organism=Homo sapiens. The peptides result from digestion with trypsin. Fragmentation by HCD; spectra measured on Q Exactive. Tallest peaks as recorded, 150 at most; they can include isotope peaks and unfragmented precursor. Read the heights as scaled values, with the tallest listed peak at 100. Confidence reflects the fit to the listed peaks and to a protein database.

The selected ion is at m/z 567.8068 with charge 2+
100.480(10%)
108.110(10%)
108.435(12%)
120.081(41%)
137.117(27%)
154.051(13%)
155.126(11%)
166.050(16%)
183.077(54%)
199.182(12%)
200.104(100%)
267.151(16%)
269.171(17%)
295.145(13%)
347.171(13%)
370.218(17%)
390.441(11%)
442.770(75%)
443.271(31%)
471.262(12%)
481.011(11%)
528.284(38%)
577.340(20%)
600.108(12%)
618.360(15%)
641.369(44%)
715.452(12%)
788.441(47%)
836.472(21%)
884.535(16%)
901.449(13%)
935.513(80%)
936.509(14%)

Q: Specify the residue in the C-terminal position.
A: K = lysine.

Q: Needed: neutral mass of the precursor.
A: 1133.599 Da, obtained as 2 × (m/z − 1.00728).

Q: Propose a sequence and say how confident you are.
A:
  AQFFLGTTNK(+8)	near certain

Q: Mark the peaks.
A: 120.081 (imm(F)), 137.117 (y1-H2O), 155.126 (y1), 183.077 (b2-NH3), 200.104 (b2), 267.151 (FF-CO internal), 269.171 (y2), 295.145 (FF internal), 347.171 (b3), 370.218 (y3), 471.262 (y4), 528.284 (y5), 641.369 (y6), 788.441 (y7), 935.513 (y8), 936.509 (y8 13C)

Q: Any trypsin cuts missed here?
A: None present.

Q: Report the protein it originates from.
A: Armadillo repeat-containing protein 1 (ARMC1, Q9NVT9), residues 131 to 140.